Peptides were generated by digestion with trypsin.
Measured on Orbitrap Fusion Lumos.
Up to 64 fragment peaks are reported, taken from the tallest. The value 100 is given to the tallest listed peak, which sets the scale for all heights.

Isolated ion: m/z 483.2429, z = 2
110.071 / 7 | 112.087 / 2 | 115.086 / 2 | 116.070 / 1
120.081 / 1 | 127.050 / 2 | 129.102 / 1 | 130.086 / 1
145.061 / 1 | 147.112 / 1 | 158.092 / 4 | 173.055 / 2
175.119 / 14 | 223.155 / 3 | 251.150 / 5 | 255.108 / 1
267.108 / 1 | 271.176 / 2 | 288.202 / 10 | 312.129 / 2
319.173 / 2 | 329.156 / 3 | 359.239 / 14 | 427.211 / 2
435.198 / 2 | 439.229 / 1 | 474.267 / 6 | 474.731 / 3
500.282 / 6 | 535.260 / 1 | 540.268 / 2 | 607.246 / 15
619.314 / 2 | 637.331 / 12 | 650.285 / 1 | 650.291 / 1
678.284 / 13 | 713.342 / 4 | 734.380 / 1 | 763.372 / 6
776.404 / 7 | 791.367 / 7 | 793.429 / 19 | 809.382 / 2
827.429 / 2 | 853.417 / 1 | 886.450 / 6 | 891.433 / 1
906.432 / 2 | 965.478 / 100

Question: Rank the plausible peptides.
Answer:
1) GDRYDALR, secure, 99%

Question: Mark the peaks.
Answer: [(112.087, "Imm-R-NH3"), (145.061, "a2"), (158.092, "y1-NH3"), (173.055, "b2"), (175.119, "y1"), (271.176, "y2-NH3"), (288.202, "y2"), (312.129, "b3-NH3"), (329.156, "b3"), (359.239, "y3"), (435.198, "int DRY"), (474.267, "y4"), (474.731, "parent-NH3++"), (607.246, "b5"), (619.314, "y5-H2O"), (637.331, "y5"), (650.291, "a6"), (678.284, "b6"), (763.372, "a7"), (776.404, "y6-NH3"), (791.367, "b7"), (793.429, "y6"), (891.433, "y7-NH3"), (965.478, "parent")]

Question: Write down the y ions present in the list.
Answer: y1, y2, y3, y4, y5 and y6.

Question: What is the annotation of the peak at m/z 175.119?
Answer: You are looking at y1 at m/z 175.119, which corresponds to the last residue (R), charge 1+.

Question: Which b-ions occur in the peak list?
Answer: b2, b3, b5, b6 and b7.